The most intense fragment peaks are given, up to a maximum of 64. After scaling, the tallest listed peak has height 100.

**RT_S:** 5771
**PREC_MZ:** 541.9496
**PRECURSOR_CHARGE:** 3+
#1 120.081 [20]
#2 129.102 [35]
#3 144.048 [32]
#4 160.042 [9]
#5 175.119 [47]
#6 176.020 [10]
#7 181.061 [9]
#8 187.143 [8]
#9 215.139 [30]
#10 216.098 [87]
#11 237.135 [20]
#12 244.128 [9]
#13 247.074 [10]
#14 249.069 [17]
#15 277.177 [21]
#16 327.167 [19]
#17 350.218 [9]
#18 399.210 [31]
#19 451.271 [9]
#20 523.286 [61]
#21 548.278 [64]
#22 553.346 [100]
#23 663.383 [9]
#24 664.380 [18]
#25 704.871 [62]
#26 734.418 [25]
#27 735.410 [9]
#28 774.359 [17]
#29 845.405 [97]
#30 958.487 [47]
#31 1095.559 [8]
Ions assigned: y(1)+ +R = 175.119 | y(3)+ +SH = 399.210 | y(6)+ +NNF = 774.359 | y(7)+ +A = 845.405 | y(8)+ +I = 958.487 | y(9)+ +H = 1095.559 | y(9)++ = 548.278 | y(12)++ +TIV = 704.871 | b(2)+ +SQ = 216.098 | int TI-CO = 187.143 | int TI = 215.139 | int VH = 237.135 | int IVH = 350.218 | Imm-F = 120.081
Interpretation: SQTIVHIANNFSHR
Estimated confidence: 99%
Next best: none found
Formula: C70H110N24O21
Theoretical neutral mass: 1622.8277 Da
Share of listed intensity explained: 58%
Cleavages seen: 7 of 13
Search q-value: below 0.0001
Organism: Pseudomonas putida
Order not fixed by the main ion series: S1-Q2, T3-V5, N9-F11, S12-H13

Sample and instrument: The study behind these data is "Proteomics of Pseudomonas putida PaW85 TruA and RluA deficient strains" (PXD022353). Organism of origin: Pseudomonas putida KT2440. Sample conditions: strain: PaW85 (KT2440 isogenic); material: whole cells; genotype: wild type; medium: M9 glucose + casamino acids; time: mid-log phase. Enzyme used for proteolysis: trypsin. Measurements were performed with LTQ Orbitrap XL as the instrument.